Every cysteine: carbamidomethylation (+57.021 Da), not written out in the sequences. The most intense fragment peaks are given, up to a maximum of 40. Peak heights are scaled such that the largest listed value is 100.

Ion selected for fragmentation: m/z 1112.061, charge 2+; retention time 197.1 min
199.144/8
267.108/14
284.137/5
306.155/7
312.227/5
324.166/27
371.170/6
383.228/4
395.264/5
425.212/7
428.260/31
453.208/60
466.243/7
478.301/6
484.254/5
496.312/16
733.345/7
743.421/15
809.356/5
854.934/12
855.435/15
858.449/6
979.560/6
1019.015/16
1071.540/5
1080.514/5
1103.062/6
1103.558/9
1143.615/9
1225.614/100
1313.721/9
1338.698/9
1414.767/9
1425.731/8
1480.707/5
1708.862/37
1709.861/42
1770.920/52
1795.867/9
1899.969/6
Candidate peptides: {"SVHEPMQTGITAIDAMIPVGR": "90%"}
Chemical formula: C95H159N27O30S2; Share of listed intensity explained: 50%; Measured neutral mass: 2222.107 Da
Peak assignments:
ion	m/z
y4+	428.260
y7+	743.421
y8+	858.449
y11+	1143.615
y13+	1313.721
y14+	1414.767
y17+	1770.920
y18+	1899.969
y19++	1019.015
b3+	324.166
b4+	453.208
b7+	809.356
b10+	1080.514
b14+	1480.707
b17+	1795.867
b3-H2O+	306.155
a4+	425.212
parent-H2O++	1103.062
parent-NH3++	1103.558
internal HE	267.108
Probably mixed in: VVLTTPWSLPGPAAVGEEATAR/2 at m/z 1111.60, with b2+ 199.144, b3+ 312.227, y7+ 733.345, y11+ 1071.540, y13+ 1225.614, y14+ 1338.698, y15+ 1425.731, y17+ 1708.862

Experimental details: Sample conditions: organism: Synechococcus; treatment: cyanophage infection. The sample was digested using trypsin. Fragmentation was carried out by HCD, with Q Exactive as the instrument.